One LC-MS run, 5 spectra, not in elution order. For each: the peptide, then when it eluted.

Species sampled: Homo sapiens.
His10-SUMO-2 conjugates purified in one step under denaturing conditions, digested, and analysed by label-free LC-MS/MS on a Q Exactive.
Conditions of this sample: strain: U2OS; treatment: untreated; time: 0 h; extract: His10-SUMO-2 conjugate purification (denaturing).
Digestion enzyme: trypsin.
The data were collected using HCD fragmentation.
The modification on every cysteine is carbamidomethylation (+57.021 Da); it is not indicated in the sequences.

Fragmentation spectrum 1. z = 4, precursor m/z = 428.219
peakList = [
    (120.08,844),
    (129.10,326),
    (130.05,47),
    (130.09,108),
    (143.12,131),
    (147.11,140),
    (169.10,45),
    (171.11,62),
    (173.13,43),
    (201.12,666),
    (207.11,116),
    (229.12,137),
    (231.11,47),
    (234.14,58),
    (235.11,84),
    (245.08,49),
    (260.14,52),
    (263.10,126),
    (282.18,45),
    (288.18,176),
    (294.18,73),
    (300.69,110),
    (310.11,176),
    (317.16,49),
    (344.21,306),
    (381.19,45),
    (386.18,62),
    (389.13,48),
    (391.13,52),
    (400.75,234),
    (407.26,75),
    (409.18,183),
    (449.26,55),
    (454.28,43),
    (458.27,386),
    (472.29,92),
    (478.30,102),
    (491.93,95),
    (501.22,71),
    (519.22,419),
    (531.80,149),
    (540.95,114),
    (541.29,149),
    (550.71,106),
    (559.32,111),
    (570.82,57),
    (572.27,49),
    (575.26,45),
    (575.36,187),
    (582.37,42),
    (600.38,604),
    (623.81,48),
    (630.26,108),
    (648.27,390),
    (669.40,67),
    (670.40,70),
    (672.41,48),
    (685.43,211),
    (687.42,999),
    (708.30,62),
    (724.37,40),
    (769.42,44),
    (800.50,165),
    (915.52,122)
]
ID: KMGSDEFDISPRISK, probability 99%
Explained peaks:
120.08,imm. F
129.10,y1-18
130.09,y1-17
147.11,y1
173.13,internal-IS-28
201.12,internal-IS
229.12,internal-DI
234.14,y2
235.11,internal-FD-28
245.08,internal-DE
260.14,b2
263.10,internal-FD
300.69,y5(2+)
317.16,b3
344.21,y6(2+)
386.18,b4-18
389.13,internal-GSDE
391.13,internal-MGSD
400.75,y7(2+)
449.26,y8-18(2+)
454.28,internal-ISPR
458.27,y8(2+)
501.22,b5-18
519.22,b5
531.80,y9(2+)
582.37,y5-18
600.38,y5
630.26,b6-18
648.27,b6
669.40,y6-18
687.42,y6
800.50,y7
915.52,y8
Retention time: 45.1 min

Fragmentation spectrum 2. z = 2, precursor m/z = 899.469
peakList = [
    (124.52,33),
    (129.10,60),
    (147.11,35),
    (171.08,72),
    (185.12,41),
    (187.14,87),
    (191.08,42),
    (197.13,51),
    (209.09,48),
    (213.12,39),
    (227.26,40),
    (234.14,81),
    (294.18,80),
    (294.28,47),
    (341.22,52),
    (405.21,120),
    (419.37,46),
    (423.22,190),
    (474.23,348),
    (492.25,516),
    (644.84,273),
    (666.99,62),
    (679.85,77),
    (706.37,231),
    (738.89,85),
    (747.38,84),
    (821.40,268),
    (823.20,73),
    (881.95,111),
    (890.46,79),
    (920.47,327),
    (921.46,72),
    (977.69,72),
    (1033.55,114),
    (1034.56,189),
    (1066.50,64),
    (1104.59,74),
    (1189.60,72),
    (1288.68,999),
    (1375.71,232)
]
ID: [-17.0265]-QPLTSPSALVDSKQESK, probability 99%
Explained peaks:
129.10,y1-18
147.11,y1
191.08,b2-18
209.09,b2
234.14,y2
294.18,a3
405.21,b4-18
423.22,b4
492.25,b5-18
644.84,y12(2+)
679.85,y13-17(2+)
706.37,y6
738.89,y14(2+)
747.38,b8-18
821.40,y7
890.46,prec-18(2+)
920.47,y8
1033.55,y9
1104.59,y10
1288.68,y12
1375.71,y13
Retention time: 52.8 min

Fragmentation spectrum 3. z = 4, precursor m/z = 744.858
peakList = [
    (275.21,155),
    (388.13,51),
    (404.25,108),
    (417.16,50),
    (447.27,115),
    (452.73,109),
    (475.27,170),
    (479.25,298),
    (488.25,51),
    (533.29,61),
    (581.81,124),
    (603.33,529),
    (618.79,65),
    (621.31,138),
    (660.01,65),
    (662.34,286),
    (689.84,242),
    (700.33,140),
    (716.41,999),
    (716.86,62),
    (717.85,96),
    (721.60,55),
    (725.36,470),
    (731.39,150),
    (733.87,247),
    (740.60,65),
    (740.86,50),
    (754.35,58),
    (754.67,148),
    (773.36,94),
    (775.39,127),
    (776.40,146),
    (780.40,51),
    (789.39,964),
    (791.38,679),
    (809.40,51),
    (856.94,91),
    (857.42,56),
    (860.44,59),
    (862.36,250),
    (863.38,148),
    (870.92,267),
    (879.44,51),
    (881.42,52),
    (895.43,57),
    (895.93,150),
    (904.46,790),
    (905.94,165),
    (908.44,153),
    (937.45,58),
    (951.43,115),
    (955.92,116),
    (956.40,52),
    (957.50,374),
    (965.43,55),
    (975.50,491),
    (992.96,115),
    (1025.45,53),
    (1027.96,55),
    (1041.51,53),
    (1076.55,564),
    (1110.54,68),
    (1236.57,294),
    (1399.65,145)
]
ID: [-17.0265]-QLLHQLPPHDSEAQYCTALEEEEKK, probability 99%
Explained peaks:
275.21,y2
388.13,internal-EEE
404.25,y3
447.27,a4
452.73,y7(2+)
475.27,b4
479.25,y8-18(2+)
488.25,y8(2+)
533.29,y4
581.81,b10(2+)
603.33,b5
618.79,y10(2+)
662.34,y5
689.84,b12(2+)
700.33,y11(2+)
716.41,b6
725.36,b13(2+)
740.60,prec-17(4+)
754.35,y19(3+)
754.67,y19(3+) isotope
773.36,y6-18
789.39,b14(2+)
791.38,y6
870.92,b15(2+)
904.46,y7
957.50,y8-18
965.43,y16(2+)
975.50,y8
992.96,b17-17(2+)
1025.45,y17-17(2+)
1027.96,b18-18(2+)
1076.55,y9
1236.57,y10
1399.65,y11
Retention time: 58.1 min

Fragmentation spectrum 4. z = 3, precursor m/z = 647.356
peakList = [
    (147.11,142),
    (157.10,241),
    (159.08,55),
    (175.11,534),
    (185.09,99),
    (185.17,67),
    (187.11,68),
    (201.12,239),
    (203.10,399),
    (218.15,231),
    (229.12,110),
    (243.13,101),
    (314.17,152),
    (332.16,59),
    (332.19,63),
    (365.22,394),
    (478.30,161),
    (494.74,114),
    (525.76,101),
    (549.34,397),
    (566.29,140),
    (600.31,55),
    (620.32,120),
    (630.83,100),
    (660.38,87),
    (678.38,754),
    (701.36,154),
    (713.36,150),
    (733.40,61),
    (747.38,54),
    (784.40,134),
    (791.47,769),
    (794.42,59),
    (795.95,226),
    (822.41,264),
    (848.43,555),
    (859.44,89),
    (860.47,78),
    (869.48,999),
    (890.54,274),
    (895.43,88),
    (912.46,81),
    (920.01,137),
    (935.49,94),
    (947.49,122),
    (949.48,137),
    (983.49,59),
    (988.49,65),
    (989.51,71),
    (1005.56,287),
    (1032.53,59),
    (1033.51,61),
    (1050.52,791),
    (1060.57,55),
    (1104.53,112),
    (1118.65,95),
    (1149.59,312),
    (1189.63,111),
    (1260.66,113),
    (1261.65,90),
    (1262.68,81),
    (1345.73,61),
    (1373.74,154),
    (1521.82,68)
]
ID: TTFTRSQLDVLEALFAK, probability 99%
Explained peaks:
147.11,y1
175.11,a2
185.09,b2-18
201.12,y2-17
203.10,b2
218.15,y2
243.13,internal-LE
314.17,internal-LEA
332.16,b3-18
332.19,internal-ALF
365.22,y3
478.30,y4
525.76,b9(2+)
549.34,y5
566.29,b10-18(2+)
660.38,y6-18
678.38,y6
791.47,y7
794.42,a7
795.95,y14(2+)
822.41,b7
860.47,y15-18(2+)
869.48,y15(2+)
890.54,y8
920.01,y16(2+)
935.49,b8
1005.56,y9
1050.52,b9
1118.65,y10
1149.59,b10
1262.68,b11
Probable co-eluting peptide: DIEPRTTYQIENFAQAFGSQFK [z=4] - b2 229.12, y6 713.36, y7 784.40, y8 912.46, y9 983.49, b9 1104.53
Retention time: 86.2 min

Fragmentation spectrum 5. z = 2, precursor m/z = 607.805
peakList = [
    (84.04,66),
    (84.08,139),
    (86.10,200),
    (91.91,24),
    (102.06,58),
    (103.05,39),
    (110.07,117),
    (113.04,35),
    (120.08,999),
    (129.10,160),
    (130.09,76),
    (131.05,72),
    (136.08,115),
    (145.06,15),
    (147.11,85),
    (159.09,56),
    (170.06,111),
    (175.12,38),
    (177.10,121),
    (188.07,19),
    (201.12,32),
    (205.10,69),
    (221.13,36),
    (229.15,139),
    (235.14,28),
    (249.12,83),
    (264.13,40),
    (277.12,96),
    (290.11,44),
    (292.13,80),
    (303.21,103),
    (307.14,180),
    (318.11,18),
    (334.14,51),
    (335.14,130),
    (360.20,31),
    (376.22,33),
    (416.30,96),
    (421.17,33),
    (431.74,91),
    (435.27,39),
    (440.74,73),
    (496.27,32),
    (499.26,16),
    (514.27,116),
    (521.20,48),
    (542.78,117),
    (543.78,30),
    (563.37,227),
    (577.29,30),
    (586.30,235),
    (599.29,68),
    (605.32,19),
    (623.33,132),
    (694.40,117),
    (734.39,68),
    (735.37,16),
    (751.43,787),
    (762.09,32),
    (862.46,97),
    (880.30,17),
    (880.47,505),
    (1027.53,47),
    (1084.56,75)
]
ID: [+43.0058]-SGFEGMFIRK, probability 99%
Explained peaks:
84.04,imm. E-18
84.08,imm. K-17
86.10,imm. L/I
102.06,imm. E
103.05,a1
120.08,imm. F
129.10,y1-18
130.09,y1-17
131.05,b1
147.11,y1
170.06,b2-18
177.10,internal-GF-28
188.07,b2
205.10,internal-GF
249.12,internal-FE-28
277.12,internal-FE
303.21,y2
307.14,a3
334.14,internal-GFE
335.14,b3
376.22,y6(2+)
416.30,y3
431.74,y7-18(2+)
440.74,y7(2+)
514.27,y8(2+)
521.20,b5
542.78,y9(2+)
563.37,y4
599.29,prec-17(2+)
694.40,y5
751.43,y6
862.46,y7-18
880.47,y7
1027.53,y8
1084.56,y9
Retention time: 66.1 min